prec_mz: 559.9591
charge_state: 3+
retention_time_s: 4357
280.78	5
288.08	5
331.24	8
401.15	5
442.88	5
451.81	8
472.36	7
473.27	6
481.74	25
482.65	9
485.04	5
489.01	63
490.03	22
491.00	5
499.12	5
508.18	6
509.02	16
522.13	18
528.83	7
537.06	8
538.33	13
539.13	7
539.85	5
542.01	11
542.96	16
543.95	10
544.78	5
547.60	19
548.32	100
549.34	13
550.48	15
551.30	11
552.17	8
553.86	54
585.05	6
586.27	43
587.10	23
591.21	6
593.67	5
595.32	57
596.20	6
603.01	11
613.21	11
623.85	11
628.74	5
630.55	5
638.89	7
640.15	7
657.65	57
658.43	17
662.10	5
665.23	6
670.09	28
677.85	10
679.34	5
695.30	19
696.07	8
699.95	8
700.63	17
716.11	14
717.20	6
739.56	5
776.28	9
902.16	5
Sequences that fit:
  LFTLQIWDTAGQER (0.70)
  IFTLQIWDTAGQER (0.25)
Fragment ions under the best match: 451.81 b7++, 481.74 y8++, 489.01 y4, 490.03 y4 isotope, 509.02 b8++, 538.33 y9++, 542.01 y5-H2O, 542.96 y5-NH3, 553.86 precursor-H2O+++, 585.05 b5-H2O, 586.27 b10-H2O++, 595.32 b10++, 603.01 b5, 623.85 b11++, 716.11 b6, 717.20 b6 isotope, 776.28 y7, 902.16 b7

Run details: Untargeted LC-MS runs of samples labelled Opuntia (prickly pear cactus), in two groups coded E and EndoR that were acquired on different occasions. Cleavage enzyme: trypsin. The method of fragmentation was CID. Fragment tolerance: 0.5 m/z.